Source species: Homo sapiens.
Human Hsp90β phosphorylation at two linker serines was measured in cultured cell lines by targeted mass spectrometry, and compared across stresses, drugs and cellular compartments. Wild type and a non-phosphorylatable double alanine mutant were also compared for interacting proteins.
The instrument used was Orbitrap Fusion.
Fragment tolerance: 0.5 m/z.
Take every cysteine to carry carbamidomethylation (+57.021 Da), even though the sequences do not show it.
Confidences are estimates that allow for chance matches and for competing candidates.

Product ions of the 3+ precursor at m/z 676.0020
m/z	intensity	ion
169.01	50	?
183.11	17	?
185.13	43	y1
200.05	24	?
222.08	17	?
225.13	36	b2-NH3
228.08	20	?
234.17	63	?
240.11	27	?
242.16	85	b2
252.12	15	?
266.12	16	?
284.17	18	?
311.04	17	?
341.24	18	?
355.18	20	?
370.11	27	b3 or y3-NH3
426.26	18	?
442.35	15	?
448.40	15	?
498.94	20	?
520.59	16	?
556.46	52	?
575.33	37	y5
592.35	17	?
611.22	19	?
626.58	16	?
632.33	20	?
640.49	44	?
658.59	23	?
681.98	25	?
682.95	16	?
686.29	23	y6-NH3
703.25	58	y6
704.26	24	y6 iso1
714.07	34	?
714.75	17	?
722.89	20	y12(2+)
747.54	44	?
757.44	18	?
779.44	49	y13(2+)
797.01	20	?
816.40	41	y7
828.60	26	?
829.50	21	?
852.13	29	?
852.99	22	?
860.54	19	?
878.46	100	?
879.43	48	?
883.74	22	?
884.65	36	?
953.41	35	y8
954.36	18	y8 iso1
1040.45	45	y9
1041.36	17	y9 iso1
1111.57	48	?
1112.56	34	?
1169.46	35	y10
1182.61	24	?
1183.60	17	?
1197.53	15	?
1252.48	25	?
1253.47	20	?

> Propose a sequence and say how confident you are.
LQQVLQM[+15.9949]ESHIQSTSDR[+10.0083]
Confidence in the match: secure, 99%

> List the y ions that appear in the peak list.
y1, y5, y6, y7, y8, y9, y10, y12 and y13.